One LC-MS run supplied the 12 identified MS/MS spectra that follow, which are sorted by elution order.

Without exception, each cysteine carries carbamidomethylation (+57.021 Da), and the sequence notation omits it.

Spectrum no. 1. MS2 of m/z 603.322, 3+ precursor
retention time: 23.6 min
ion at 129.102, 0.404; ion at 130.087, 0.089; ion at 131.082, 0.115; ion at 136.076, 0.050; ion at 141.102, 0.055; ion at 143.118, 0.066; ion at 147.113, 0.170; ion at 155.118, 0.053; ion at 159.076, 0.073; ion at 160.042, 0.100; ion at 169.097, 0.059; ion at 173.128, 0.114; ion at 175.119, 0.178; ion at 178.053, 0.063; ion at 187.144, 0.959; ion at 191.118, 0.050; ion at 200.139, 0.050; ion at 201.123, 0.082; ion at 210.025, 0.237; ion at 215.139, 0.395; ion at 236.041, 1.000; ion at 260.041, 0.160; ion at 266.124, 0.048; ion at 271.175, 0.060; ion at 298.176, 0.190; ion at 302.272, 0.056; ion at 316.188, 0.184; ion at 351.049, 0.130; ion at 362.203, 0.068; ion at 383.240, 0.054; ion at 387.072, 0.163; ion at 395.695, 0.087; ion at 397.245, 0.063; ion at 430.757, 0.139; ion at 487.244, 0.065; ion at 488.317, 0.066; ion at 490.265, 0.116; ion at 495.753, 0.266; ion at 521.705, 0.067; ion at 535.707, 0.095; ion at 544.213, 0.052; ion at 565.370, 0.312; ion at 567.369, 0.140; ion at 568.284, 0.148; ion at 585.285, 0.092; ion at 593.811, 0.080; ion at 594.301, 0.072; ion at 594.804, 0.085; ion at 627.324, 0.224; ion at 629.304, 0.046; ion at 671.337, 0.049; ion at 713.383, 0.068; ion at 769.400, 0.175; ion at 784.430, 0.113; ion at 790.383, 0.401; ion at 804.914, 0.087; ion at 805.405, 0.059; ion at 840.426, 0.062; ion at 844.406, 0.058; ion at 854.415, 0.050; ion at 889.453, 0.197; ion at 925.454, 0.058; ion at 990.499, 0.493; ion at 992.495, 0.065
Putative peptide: KAAPVEEEAVAKSDHVK
Reliability: probable, 90%
Bond coverage: 10 of 16
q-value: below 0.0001
From protein: 40S ribosomal protein S8 (Esi_0108_0022, D7FHG3)
Annotation: {"129.102": "y1-18", "130.087": "y1-17", "147.113": "y1", "200.139": "b2", "271.175": "b3", "383.240": "y3", "568.284": "y5-17", "671.337": "y12^2", "713.383": "y6", "769.400": "y14^2", "784.430": "y7", "804.914": "y15^2", "840.426": "y16^2", "854.415": "b8", "925.454": "b9"}
Another precursor seems to contribute: TLTVYHQSQK, charge 2, m/z 602.82; its peaks: b2 215.139, b3 316.188, y3 362.203, y4 490.265, y5 627.324, y6 790.383, y7 889.453, y8 990.499

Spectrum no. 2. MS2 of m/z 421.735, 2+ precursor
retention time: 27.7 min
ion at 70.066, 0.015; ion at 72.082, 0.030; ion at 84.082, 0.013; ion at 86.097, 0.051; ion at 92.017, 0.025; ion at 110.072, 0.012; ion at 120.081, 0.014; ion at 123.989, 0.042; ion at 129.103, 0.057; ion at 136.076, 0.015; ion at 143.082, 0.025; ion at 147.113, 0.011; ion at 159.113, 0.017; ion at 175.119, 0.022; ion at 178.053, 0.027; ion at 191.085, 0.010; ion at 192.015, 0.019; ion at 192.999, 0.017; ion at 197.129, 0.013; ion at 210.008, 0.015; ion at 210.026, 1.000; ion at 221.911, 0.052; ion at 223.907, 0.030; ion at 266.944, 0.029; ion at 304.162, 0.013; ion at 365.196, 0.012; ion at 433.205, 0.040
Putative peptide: LGNFHVR
Reliability: probable, 90%
Bond coverage: 2 of 6
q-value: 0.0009
From protein: 30S ribosomal protein S9 (Esi_0251_0005, D7FTJ8)
Annotation: {"72.082": "imm(V)", "86.097": "imm(L/I)", "110.072": "imm(H)", "120.081": "imm(F)", "175.119": "y1", "365.196": "y6^2"}

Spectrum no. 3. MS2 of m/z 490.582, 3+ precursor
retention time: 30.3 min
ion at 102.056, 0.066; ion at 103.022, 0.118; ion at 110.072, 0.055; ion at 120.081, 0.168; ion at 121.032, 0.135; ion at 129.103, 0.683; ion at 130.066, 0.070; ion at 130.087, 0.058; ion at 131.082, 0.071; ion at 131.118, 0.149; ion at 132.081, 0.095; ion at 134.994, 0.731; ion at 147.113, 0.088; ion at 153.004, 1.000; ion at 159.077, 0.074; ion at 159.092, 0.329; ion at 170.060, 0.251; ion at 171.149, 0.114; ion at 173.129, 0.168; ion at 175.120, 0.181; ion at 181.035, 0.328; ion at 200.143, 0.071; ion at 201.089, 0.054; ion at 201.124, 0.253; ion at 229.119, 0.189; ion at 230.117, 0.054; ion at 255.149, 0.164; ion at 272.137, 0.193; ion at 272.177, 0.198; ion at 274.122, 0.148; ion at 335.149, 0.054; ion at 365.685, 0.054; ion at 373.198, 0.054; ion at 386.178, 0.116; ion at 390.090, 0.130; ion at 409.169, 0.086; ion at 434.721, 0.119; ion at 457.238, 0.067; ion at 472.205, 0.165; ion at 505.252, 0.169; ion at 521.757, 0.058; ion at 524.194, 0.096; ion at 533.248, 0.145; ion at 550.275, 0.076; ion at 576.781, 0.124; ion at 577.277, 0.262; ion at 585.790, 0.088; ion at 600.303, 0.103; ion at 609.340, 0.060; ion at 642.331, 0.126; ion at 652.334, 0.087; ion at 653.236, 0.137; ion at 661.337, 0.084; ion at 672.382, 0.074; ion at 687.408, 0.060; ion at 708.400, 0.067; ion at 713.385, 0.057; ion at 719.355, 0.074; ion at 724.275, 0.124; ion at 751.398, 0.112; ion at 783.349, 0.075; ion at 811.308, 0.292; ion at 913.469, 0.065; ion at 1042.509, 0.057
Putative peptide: WLQEAEIKHCR
Reliability: secure, 99%
Bond coverage: 9 of 10
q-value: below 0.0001
From protein: Light harvesting complex protein (LHCP8, D7G0D5)
Annotation: {"102.056": "imm(E)", "110.072": "imm(H)", "159.092": "imm(W)", "175.120": "y1", "272.177": "a2", "335.149": "y2", "457.238": "y7^2", "472.205": "y3", "521.757": "y8^2", "576.781": "y9-18^2", "577.277": "y9-17^2", "585.790": "y9^2", "600.303": "y4", "642.331": "y10^2", "713.385": "y5", "913.469": "y7", "1042.509": "y8"}

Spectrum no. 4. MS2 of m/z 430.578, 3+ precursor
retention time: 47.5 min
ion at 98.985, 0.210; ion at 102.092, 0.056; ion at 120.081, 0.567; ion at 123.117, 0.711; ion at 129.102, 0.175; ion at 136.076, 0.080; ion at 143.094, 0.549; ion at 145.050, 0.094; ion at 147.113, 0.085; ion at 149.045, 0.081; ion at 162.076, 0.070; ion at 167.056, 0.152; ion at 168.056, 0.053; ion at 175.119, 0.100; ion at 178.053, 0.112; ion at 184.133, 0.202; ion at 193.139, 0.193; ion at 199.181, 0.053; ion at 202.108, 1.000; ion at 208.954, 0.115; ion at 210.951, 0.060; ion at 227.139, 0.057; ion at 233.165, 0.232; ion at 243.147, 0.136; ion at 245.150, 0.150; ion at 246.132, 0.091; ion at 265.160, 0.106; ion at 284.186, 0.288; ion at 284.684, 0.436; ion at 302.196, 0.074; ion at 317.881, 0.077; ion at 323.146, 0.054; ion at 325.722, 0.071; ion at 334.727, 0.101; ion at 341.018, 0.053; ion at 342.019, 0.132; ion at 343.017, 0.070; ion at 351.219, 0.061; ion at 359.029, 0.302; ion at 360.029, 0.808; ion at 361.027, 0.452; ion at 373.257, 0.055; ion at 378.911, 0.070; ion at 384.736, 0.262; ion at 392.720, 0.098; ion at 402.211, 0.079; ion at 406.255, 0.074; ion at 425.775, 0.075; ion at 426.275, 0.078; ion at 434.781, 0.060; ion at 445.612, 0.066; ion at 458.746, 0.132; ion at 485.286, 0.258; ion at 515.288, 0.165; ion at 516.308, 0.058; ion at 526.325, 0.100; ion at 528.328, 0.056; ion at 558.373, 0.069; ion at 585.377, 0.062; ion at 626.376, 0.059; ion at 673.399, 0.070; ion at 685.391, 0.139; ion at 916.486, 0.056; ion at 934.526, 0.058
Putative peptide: FLLDQDGKVVR
Reliability: secure, 99%
Bond coverage: 6 of 10
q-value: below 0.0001
From protein: Glutathione peroxidase (GPX, D7G2W3)
Annotation: {"120.081": "imm(F)", "175.119": "y1", "233.165": "a2", "243.147": "b2-18", "373.257": "y3", "392.720": "y7-17^2", "458.746": "y8^2", "515.288": "y9^2", "558.373": "y5", "673.399": "y6", "916.486": "y8"}

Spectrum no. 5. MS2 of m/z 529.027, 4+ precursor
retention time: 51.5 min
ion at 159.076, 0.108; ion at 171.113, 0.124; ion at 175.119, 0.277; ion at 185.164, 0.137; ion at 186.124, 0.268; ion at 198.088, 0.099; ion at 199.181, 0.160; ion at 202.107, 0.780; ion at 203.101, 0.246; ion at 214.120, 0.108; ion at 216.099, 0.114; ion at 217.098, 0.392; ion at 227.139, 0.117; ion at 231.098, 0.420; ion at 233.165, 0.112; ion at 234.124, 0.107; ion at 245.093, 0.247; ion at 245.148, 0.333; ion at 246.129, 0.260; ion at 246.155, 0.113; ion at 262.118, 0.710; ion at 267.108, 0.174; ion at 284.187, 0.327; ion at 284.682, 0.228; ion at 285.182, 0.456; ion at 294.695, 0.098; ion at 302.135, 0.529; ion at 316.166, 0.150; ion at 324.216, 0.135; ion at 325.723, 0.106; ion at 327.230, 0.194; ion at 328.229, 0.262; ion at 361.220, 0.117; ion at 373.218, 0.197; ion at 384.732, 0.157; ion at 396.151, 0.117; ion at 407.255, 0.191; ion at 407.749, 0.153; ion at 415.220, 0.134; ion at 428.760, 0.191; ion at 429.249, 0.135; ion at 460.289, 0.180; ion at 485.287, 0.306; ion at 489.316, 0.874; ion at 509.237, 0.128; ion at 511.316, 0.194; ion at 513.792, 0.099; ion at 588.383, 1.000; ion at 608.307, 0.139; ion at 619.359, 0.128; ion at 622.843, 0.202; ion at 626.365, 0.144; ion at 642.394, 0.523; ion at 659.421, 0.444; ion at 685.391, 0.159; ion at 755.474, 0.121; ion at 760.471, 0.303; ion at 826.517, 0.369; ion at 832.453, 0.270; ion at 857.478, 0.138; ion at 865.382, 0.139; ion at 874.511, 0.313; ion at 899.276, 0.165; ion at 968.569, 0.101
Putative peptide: FNVLEHEPCINTAVSVRK
Reliability: probable, 90%
Bond coverage: 7 of 17
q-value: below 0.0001
From protein: Small ribosomal subunit protein uS17 (Esi_0002_0268, D7FQB6)
Annotation: {"234.124": "a2", "245.093": "b2-17", "262.118": "b2", "294.695": "y5^2", "396.151": "EHE internal", "429.249": "y8-17^2", "489.316": "y4", "509.237": "LEHE internal", "588.383": "y5", "622.843": "y11^2", "642.394": "y6-17", "659.421": "y6", "760.471": "y7", "857.478": "y8-17", "874.511": "y8"}

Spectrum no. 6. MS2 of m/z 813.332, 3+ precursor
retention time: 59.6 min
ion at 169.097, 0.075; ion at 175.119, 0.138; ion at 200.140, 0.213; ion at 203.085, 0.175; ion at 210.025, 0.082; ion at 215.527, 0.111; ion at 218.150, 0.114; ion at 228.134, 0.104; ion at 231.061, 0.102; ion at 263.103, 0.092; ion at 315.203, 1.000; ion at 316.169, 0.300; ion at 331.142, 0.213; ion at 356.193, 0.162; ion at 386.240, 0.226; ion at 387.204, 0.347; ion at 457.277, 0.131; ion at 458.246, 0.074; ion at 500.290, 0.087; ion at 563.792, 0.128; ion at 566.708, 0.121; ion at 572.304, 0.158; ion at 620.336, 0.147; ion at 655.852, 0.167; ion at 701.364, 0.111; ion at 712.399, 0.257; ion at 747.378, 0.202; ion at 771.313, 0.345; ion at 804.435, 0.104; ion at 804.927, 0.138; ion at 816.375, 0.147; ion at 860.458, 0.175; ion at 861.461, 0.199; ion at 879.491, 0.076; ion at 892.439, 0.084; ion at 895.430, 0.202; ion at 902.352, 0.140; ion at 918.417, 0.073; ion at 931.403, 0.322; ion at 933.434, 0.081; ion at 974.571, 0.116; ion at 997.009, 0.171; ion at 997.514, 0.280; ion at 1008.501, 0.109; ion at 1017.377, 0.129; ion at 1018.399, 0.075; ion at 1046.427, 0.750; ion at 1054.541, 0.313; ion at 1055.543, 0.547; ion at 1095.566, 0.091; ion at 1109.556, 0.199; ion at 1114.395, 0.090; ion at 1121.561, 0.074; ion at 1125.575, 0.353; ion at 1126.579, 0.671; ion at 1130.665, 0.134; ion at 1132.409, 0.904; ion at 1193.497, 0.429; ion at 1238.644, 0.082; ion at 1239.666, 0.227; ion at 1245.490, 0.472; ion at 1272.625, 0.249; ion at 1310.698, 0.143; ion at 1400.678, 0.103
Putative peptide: KPEADDDMDDLFDDDEDAAPAK
Reliability: secure, 99%
Bond coverage: 13 of 21
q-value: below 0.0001
From protein: Translation elongation factor EF1B beta/delta subunit guanine nucleotide exchange domain-containing protein (Esi_0100_0099, D8LCD3)
Annotation: {"169.097": "b3-18^2", "200.140": "y2-18", "218.150": "y2", "231.061": "DD internal", "263.103": "FD internal", "315.203": "y3", "386.240": "y4", "457.277": "y5", "566.708": "b10^2", "572.304": "y6", "771.313": "b7", "816.375": "y8", "902.352": "b8", "931.403": "y9", "1017.377": "b9", "1046.427": "y10", "1114.395": "b10-18", "1132.409": "b10", "1193.497": "y11", "1245.490": "b11"}

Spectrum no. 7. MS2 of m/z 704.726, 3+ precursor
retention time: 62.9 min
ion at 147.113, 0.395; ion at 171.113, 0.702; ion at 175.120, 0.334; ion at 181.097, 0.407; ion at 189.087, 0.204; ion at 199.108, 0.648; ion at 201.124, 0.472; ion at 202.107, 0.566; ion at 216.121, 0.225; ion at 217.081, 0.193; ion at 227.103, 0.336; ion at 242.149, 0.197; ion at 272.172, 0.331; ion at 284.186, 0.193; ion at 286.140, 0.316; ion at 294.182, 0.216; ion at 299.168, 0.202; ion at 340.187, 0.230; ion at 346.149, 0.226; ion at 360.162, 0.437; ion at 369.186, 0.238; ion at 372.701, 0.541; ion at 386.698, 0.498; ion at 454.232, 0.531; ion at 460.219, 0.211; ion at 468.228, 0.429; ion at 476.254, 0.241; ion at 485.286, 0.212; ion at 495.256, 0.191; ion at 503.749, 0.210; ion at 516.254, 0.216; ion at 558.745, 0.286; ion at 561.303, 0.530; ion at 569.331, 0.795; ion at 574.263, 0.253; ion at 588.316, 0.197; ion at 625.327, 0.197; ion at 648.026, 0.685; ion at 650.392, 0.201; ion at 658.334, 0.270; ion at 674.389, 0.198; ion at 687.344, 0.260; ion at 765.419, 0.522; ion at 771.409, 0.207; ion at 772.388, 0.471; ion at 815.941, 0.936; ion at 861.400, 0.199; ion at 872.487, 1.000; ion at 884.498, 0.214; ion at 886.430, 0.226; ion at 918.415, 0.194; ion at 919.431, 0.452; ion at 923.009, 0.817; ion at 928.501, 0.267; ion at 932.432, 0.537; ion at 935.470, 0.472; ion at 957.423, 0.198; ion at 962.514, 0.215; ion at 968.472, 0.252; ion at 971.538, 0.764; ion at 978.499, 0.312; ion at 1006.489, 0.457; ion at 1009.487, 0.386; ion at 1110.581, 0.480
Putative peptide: GIPTLTTIDRDGVVINQTAK
Reliability: probable, 90%
Bond coverage: 8 of 19
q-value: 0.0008
Annotation: {"147.113": "y1", "171.113": "b2", "201.124": "y2-17", "561.303": "y5", "648.026": "y18^3", "674.389": "y6", "765.419": "y14^2", "815.941": "y15^2", "872.487": "y16^2", "923.009": "y17^2", "971.538": "y18^2"}

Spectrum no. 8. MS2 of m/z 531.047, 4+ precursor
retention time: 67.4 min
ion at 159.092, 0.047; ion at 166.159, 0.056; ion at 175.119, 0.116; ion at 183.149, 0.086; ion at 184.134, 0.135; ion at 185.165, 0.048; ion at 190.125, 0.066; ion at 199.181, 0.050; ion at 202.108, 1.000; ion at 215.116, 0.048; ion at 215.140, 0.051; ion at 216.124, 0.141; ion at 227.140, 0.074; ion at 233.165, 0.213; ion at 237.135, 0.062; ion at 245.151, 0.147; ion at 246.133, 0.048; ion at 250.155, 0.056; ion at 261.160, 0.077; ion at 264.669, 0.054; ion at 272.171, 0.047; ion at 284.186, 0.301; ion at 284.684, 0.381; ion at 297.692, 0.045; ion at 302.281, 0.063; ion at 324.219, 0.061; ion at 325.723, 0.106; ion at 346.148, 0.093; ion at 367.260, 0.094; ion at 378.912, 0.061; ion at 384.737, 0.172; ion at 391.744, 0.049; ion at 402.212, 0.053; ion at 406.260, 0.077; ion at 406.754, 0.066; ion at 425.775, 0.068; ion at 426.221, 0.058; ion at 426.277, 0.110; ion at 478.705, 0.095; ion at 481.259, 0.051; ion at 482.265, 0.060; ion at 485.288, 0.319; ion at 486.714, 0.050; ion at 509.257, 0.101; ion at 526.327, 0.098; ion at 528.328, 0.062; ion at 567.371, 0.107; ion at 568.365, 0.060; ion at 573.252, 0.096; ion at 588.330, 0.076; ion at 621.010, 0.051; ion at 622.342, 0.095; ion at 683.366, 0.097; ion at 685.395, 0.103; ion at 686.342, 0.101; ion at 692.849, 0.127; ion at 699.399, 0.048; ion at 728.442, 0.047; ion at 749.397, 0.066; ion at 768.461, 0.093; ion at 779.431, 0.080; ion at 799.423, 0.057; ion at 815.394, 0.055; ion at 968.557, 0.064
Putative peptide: FLVHNVKELELLLM[+15.9949]HNR
Reliability: probable, 90%
Bond coverage: 6 of 16
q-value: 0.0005
From protein: Ribosomal protein L32 (Esi_0082_0012, D8LTG6)
Annotation: {"175.119": "y1", "233.165": "a2", "261.160": "b2", "426.221": "y3", "509.257": "y4-64", "573.252": "y4", "621.010": "y15^3", "622.342": "y5-64", "686.342": "y5", "799.423": "y6"}

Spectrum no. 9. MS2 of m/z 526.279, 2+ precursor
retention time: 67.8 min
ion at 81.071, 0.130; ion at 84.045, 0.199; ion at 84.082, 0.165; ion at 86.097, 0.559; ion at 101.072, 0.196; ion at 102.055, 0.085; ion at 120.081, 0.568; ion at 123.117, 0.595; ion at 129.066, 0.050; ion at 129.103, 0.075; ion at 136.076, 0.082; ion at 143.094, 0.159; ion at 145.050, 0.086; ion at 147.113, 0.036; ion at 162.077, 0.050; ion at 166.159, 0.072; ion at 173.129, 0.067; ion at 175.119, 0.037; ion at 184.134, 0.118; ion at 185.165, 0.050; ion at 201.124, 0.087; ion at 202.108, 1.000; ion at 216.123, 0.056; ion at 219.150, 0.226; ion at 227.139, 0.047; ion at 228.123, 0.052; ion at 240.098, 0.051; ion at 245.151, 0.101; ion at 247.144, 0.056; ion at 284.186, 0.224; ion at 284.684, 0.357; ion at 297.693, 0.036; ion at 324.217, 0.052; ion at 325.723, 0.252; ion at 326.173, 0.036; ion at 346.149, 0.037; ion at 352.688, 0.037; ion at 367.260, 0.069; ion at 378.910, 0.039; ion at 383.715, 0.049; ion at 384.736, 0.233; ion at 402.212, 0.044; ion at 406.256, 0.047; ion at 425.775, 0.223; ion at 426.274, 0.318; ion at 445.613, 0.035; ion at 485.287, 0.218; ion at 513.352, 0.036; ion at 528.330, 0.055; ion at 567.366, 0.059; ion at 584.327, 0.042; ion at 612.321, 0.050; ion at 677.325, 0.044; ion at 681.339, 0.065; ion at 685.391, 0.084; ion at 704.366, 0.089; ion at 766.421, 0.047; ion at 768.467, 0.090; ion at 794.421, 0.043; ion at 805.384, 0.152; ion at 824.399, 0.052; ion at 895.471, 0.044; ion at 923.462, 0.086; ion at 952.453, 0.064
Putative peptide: ISFPLDMTK
Reliability: probable, 85%
Could also be: something unlisted (outside chance, 15%)
Bond coverage: 3 of 8
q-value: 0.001
From protein: Heat shock protein 70 (Hsp, D7FKB7)
Annotation: {"84.082": "imm(K-17)", "86.097": "imm(L/I)", "120.081": "imm(F)", "129.103": "y1-18", "147.113": "y1", "173.129": "a2", "201.124": "b2", "352.688": "y6^2", "704.366": "y6"}

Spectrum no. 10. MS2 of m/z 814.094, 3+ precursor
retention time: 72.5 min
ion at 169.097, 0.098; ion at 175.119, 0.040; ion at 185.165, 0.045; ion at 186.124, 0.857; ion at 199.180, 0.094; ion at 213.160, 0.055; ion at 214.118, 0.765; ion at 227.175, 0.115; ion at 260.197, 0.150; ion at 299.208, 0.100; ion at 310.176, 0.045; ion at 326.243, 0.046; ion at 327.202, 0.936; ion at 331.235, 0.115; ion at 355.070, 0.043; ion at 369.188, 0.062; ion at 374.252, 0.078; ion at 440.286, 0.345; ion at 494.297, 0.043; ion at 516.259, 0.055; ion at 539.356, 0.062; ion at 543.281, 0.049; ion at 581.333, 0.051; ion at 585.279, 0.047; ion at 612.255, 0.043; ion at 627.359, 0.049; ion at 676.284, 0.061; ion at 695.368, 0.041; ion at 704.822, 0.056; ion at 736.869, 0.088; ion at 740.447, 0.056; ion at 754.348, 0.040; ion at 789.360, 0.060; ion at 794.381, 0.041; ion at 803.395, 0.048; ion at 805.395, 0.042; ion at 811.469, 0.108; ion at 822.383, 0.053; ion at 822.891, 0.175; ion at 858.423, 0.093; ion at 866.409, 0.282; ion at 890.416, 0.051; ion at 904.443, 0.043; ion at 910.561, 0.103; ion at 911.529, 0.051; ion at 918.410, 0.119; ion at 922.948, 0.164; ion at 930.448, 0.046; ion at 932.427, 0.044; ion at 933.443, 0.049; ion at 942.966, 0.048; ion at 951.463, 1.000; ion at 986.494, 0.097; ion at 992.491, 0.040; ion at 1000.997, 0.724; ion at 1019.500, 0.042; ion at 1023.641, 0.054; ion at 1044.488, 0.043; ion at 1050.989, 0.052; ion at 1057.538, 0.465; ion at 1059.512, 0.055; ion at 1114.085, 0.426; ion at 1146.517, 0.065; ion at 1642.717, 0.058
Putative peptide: NVLLVGLSGDRGLCGAYNSYAIK
Reliability: secure, 99%
Bond coverage: 16 of 22
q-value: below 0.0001
From protein: ATP synthase gamma chain, chloroplastic (ATP, D8LBF0)
Annotation: {"185.165": "VL-28 internal", "186.124": "a2", "199.180": "LL-28 internal", "213.160": "VL internal", "214.118": "b2", "227.175": "LL internal", "260.197": "y2", "299.208": "a3", "310.176": "b3-17", "326.243": "VLL internal", "327.202": "b3", "331.235": "y3", "440.286": "b4", "494.297": "y4", "539.356": "b5", "581.333": "y5", "695.368": "y6", "736.869": "y13^2", "794.381": "y14^2", "822.891": "y15^2", "866.409": "y16^2", "922.948": "y17^2", "951.463": "y18^2", "986.494": "y9", "992.491": "y19-17^2", "1000.997": "y19^2", "1057.538": "y20^2", "1114.085": "y21^2", "1146.517": "y10"}

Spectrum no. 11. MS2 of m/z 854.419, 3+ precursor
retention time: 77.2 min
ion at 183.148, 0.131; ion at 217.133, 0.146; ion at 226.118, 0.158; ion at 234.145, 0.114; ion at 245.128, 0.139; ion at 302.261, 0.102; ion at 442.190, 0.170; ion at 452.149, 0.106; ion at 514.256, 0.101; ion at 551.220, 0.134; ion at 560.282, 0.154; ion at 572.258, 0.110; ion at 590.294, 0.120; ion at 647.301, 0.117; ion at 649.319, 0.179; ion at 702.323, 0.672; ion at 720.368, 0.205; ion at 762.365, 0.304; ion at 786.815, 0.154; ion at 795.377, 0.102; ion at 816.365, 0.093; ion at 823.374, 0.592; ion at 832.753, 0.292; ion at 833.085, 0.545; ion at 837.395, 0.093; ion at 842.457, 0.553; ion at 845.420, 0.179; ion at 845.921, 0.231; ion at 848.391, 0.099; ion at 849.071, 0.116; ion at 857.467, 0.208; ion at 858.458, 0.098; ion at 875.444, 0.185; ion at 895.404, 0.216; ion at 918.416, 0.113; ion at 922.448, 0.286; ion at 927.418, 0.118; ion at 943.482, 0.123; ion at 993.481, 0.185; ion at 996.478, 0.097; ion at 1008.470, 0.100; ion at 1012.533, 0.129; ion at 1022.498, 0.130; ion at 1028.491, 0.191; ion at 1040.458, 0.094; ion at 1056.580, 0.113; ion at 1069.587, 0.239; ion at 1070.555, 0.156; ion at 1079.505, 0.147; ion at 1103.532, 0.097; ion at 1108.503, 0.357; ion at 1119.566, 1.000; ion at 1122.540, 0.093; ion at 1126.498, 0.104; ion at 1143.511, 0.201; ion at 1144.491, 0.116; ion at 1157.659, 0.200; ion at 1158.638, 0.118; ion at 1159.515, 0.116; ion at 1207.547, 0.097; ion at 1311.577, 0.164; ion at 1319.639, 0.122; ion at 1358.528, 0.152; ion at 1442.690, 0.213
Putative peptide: RELDGMPQTDVSLPFITADSSGPK
Reliability: probable, 90%
Bond coverage: 9 of 23
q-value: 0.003
From protein: Heat shock protein 70 (Hsp, D8LBY7)
Annotation: {"442.190": "PQTD internal", "514.256": "b4", "560.282": "y11^2", "572.258": "b10^2", "702.323": "b6", "762.365": "y8", "875.444": "y9", "927.418": "b8", "1022.498": "y10", "1028.491": "b9", "1119.566": "y11", "1122.540": "b21-17^2", "1126.498": "b10-17", "1143.511": "b10", "1311.577": "b12-18", "1442.690": "b13"}

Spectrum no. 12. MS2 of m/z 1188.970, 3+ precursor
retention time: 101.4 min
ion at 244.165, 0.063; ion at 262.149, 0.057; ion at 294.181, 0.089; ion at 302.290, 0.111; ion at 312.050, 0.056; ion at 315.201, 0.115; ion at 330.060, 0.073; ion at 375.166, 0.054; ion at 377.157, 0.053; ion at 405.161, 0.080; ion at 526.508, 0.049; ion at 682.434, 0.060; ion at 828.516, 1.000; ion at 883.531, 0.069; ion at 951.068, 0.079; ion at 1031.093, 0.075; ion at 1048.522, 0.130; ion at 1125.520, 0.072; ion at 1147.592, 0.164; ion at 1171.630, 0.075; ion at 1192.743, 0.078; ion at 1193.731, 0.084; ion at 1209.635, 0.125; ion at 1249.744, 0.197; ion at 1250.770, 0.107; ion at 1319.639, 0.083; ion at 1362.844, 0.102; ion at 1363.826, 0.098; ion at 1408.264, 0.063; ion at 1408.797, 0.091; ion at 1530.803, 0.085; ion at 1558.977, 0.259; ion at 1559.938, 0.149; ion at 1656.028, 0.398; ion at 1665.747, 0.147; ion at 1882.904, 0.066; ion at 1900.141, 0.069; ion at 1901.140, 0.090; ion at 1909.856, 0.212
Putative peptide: SAFSLEDGKLVGDWCPFPPVLGPLVLGRLEPAK
Reliability: probable, 90%
Bond coverage: 12 of 32
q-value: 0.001
From protein: Ferredoxin component (Esi_0059_0038, D8LQ48)
Annotation: {"294.181": "PPV internal", "315.201": "y3", "375.166": "b4-18", "828.516": "y16^2", "883.531": "y8", "1048.522": "b10", "1147.592": "b11", "1192.743": "y11", "1209.635": "y22^2", "1249.744": "y12", "1319.639": "b13", "1362.844": "y13", "1408.264": "y26^2", "1558.977": "y15", "1656.028": "y16", "1665.747": "b15", "1900.141": "y18", "1901.140": "y18 13C", "1909.856": "b17"}

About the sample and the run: The biological material was derived from Ectocarpus siliculosus. Recorded for this sample: strain: Ec32; material: histones from isolated nuclei; extract: acid-extracted histones, SDS-PAGE gel band, protease digest. Peptides were produced with trypsin as the protease. Precursors were fragmented using HCD; instrument: Q Exactive HF-X.